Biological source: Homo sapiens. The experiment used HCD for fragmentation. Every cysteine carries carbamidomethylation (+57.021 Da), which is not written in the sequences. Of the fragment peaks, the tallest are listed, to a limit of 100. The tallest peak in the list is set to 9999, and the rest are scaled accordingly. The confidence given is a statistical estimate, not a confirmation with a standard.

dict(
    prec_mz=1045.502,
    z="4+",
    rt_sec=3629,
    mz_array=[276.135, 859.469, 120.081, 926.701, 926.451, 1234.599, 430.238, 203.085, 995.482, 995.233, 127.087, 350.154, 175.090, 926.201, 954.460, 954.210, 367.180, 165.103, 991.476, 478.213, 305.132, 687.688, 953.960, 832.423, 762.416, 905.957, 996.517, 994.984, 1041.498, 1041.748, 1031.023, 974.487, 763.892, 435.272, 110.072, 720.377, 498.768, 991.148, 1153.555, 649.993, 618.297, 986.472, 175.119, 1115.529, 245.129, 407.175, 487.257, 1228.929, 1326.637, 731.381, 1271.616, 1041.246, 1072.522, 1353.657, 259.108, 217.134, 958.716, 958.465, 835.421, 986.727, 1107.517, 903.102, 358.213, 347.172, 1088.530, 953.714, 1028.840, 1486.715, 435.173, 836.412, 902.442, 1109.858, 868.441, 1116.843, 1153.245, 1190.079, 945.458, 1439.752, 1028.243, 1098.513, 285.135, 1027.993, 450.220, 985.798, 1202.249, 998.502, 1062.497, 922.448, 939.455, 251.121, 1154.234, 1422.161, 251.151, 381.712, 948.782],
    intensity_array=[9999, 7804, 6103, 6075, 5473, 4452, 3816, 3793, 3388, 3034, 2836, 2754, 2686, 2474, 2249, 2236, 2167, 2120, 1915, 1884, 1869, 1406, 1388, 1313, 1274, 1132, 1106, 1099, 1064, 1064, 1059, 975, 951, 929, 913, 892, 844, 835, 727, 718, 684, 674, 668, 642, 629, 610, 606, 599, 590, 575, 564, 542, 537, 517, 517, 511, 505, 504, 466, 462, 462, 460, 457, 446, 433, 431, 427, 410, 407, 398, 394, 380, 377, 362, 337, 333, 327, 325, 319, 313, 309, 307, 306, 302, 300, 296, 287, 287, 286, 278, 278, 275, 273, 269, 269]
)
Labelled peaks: 175.12 y1 | 435.27 y3 | 762.42 y6 | 381.71 y6 2+ | 859.47 y7 | 430.24 y7 2+ | 498.77 y8 2+ | 1439.75 y12 | 720.38 y12 2+ | 763.89 y13 2+ | 832.42 y14 2+ | 905.96 y15 2+ | 974.49 y16 2+ | 649.99 y16 3+ | 1031.02 y17 2+ | 687.69 y17 3+ | 902.44 y23 3+ | 945.46 y24 3+ | 991.15 y25 3+ | 1028.84 y26 3+ | 1072.52 y27 3+ | 1115.53 y28 3+ | 1202.25 y30 3+ | 1234.60 y31 3+ | 994.98 y33 4+ | 203.09 b2 | 350.15 b3 | 478.21 b4 | 835.42 b7 | 1107.52 b28 3+ | 175.09 a2 | 450.22 a4 | 1041.25 precursor-NH3 4+ | 217.13 internal PF-CO | 245.13 internal PF | 251.15 internal IH | 276.14 internal FQ | 285.14 internal HF | 347.17 internal AFQ | 358.21 internal PFL | 407.18 internal MFQ | 487.26 internal PFLE | 618.30 internal PFLEM | 731.38 internal PFLEMI | 110.07 immonium H | 120.08 immonium F | 991.48 y25 3+ isotope | 995.23 y33 4+ isotope | 995.48 y33 4+ 2nd isotope | 1041.50 precursor-NH3 4+ isotope | 1041.75 precursor-NH3 4+ 2nd isotope
ID: AMFQPFLEMIHEAQQAMDIHFHSPAFQHPPTEFIR (confidence 99%)
Mods: none
Formula: C192H276N50O50S3
Intensity explained: 64%
Cleavages seen: 21 of 34
Taxon: Homo sapiens
Observed mass: 4177.979 Da
Order not shown by the fragments: A1-M2, F6-L7, A13-D18, P24-Q27, P30-E32, F33-I34